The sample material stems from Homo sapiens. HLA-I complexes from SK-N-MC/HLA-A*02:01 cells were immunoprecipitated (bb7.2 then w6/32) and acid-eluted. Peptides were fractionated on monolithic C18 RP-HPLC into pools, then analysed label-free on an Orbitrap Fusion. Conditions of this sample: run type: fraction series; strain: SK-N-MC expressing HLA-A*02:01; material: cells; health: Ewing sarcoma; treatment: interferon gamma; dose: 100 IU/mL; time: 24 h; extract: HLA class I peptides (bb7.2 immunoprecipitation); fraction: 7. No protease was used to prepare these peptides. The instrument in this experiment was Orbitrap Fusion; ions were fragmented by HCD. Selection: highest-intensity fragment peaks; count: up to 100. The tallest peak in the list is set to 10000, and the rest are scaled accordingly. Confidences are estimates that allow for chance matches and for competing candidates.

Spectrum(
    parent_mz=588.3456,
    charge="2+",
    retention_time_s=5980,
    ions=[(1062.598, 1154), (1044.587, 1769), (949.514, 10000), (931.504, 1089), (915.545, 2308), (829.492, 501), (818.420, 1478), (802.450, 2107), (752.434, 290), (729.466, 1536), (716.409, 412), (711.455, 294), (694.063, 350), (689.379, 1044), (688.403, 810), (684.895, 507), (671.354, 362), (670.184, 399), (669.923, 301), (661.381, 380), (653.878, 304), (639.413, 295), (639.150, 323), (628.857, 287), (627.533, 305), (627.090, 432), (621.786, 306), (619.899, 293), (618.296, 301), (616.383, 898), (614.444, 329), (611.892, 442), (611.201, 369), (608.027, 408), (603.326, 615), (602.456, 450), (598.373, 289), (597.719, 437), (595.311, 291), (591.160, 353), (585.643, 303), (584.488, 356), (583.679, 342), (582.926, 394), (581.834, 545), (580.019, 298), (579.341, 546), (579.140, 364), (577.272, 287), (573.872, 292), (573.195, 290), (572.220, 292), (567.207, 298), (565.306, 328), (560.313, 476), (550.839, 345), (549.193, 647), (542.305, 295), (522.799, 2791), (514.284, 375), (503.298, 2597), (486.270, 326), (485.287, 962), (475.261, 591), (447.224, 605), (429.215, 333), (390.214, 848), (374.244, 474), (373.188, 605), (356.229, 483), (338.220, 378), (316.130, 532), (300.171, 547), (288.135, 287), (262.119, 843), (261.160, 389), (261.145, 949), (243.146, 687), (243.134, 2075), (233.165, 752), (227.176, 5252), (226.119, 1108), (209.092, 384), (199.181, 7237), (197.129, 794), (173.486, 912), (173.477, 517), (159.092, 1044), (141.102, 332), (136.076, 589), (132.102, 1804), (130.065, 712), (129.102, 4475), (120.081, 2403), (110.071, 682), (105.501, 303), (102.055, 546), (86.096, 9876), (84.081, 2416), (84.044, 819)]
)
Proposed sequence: ILFNKLWEL
P(correct): 0.99
Molecular formula: C59H90N12O13
Calculated monoisotopic mass: 1174.6750 Da
Precursor mass error: +1.4 ppm
Backbone bonds with an ion: 8 of 8
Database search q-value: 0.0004
Protein: Pecanex-like protein 1 (PCNX1, Q96RV3)
Protein positions: 1442-1450
Protein's organism: Homo sapiens
Stretches of unproven order: none
Matched peaks: 84.04 is Imm-E-18 | 84.08 is Imm-K-17 | 86.10 is Imm-L/I | 102.06 is Imm-E | 120.08 is Imm-F | 132.10 is y1 | 159.09 is Imm-W | 199.18 is a2 | 227.18 is b2 | 233.17 is internal-LF-28 | 243.13 is y2-18 | 243.15 is internal-NK | 261.15 is y2 | 261.16 is internal-LF | 262.12 is internal-FN | 288.14 is internal-WE-28 | 300.17 is internal-LW | 316.13 is internal-WE | 356.23 is b3-18 | 374.24 is b3 | 390.21 is internal-FNK | 429.22 is y3-18 | 447.22 is y3 | 475.26 is y7^2 | 503.30 is internal-LFNK | 514.28 is b8-17^2 | 522.80 is b8^2 | 542.31 is internal-NKLW | 560.31 is y4 | 579.34 is prec-18^2 | 598.37 is b5-18 | 616.38 is b5 | 688.40 is y5 | 711.46 is b6-18 | 729.47 is b6 | 802.45 is y6 | 915.55 is b7 | 931.50 is y7-18 | 949.51 is y7 | 1044.59 is b8 | 1062.60 is y8